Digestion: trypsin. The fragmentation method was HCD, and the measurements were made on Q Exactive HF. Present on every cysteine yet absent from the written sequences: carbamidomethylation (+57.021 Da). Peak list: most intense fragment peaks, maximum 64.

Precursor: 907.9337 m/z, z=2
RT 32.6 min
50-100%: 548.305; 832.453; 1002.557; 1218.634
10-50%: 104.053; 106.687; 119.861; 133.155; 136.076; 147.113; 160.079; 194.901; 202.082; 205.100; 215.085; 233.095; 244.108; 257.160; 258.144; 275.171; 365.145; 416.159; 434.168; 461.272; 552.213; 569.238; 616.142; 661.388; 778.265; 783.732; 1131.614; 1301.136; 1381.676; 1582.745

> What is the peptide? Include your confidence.
- MTSNYSEGLGNISSVQK - 0.99

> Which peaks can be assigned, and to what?
147.113,y1
275.171,y2
461.272,y4
548.305,y5
661.388,y6
832.453,y8
1002.557,y10
1218.634,y12
233.095,b2
434.168,b4
257.160,y2-H2O
258.144,y2-NH3
215.085,b2-H2O
416.159,b4-H2O
205.100,a2
202.082,internal SN
365.145,internal SNY
104.053,immonium M
136.076,immonium Y

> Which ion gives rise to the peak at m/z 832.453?
m/z 832.453 is labelled y8, which refers to the last 8 residues (GNISSVQK), charge 1+.

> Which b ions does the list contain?
b2 and b4.

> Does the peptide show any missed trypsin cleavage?
No, none.